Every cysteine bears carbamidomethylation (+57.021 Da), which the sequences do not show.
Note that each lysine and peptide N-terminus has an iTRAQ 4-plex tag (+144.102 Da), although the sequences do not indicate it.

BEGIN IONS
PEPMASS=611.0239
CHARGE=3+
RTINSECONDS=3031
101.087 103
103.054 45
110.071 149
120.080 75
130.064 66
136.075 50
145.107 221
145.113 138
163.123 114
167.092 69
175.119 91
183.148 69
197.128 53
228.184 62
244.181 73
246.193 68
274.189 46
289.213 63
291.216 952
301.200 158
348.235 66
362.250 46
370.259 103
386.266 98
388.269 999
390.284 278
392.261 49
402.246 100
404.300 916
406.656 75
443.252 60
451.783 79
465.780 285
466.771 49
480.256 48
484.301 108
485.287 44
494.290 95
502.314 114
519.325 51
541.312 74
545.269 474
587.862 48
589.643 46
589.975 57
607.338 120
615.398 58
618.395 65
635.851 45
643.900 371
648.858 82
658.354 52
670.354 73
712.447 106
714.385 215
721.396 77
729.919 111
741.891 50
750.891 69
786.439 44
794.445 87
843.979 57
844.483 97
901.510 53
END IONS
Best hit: VEGDLKGPEVDIK
Match probability: 50%
Other contenders: VEGDLKGPEVDLK 50%
I/L variants: identical fragment masses.
Observed mass: 1830.050 Da
Labelled peaks under the best match:
mz,ion
291.216,y1
404.300,y2
545.269,b4
643.900,y9²⁺
465.780,b6²⁺
714.385,b11²⁺
607.338,b9²⁺
729.919,y11²⁺
402.246,a3
844.483,y6
494.290,b7²⁺
794.445,y12²⁺
244.181,b1
618.395,y4
901.510,y7
658.354,b5
519.325,y3
274.189,y1-NH3
485.287,b7-H2O²⁺

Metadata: Organism(s): Homo sapiens. The study examines the proteomic basis of intracranial aneurysm formation, rupture and subsequent cerebral vasospasm. Pooled brain vessel tissue and serum from three patient subgroups with intracranial aneurysm and a control group without cerebrovascular disorder were compared by iTRAQ labelling, with each run holding all four groups. The sample: material: brain vessel tissue; groups in itraq mix: control and three intracranial aneurysm subgroups (pooled). Peptides were generated by digestion with trypsin. Measured on LTQ Orbitrap (HCD).